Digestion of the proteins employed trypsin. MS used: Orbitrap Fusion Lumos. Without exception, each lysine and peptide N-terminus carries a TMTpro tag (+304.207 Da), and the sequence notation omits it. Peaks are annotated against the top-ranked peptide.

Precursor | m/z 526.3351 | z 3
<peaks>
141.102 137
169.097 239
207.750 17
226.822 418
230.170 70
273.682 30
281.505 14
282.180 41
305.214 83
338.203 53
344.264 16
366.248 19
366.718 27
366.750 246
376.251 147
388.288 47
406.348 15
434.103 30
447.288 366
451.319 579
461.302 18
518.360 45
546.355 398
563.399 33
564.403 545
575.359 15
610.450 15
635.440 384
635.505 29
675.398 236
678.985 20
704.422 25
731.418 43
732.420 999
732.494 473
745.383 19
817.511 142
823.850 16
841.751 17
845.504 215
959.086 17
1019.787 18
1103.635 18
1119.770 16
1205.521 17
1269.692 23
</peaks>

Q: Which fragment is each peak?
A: 732.420 -> b5, 451.319 -> y1, 564.403 -> y2, 732.494 -> y4, 546.355 -> b3, 635.440 -> y3, 447.288 -> b2, 366.750 -> y4²⁺, 169.097 -> PA internal, 675.398 -> b4, 845.504 -> b6, 376.251 -> b1, 817.511 -> a6, 141.102 -> PA-CO internal, 305.214 -> intact tag, 518.360 -> a3, 282.180 -> IPA internal, 704.422 -> a5

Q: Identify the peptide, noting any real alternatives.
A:
#1 AAVEGIPALK (99%)

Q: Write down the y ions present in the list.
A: y1, y2, y3 and y4.

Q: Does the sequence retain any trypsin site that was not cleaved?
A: None were missed.

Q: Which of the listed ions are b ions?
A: b1, b2, b3, b4, b5 and b6.